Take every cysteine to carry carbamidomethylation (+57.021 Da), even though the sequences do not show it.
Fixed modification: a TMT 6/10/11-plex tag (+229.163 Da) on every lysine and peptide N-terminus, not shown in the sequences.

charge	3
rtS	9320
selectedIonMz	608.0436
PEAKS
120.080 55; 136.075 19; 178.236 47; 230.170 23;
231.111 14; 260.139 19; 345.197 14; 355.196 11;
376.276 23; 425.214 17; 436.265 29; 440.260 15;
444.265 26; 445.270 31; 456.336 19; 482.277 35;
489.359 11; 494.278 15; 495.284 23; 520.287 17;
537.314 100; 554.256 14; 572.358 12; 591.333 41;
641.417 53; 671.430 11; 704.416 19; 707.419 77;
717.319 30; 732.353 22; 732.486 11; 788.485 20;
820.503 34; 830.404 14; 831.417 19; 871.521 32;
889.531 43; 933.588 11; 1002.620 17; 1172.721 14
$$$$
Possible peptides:
1) LLGQFTLIGIPPAPR - 99%
Modified residues: only the fixed ones | Bond coverage: 9 of 14 | Taxon: Felis catus | Measured neutral mass: 1821.109 Da | Order not shown by the fragments: L1-L2, G3-Q4, P12-R15
Peak labels: 120.080 (imm F) | 230.170 (intact tag) | 440.260 (y4) | 456.336 (b2) | 520.287 (y5-NH3) | 537.314 (y5) | 641.417 (b4) | 707.419 (y7) | 788.485 (b5) | 820.503 (y8) | 871.521 (b6-H2O) | 889.531 (b6) | 933.588 (y9) | 1002.620 (b7) | 1172.721 (b9)

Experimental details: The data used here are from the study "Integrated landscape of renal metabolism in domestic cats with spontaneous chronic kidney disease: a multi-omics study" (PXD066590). Sample organism: Felis catus. Tissue bead-beaten in RIPA, spiked with beta-lactoglobulin, reduced, alkylated, acetone precipitated, trypsin/Lys-C digested, TMT 6-plex labelled, pooled, RP and SCX cleaned; nanoLC-MS/MS on Orbitrap Fusion Lumos, three injections per TMT set. The sample: material: kidney cortex. Digestion was done with trypsin. The mass spectrometer used for acquisition was Orbitrap Fusion Lumos.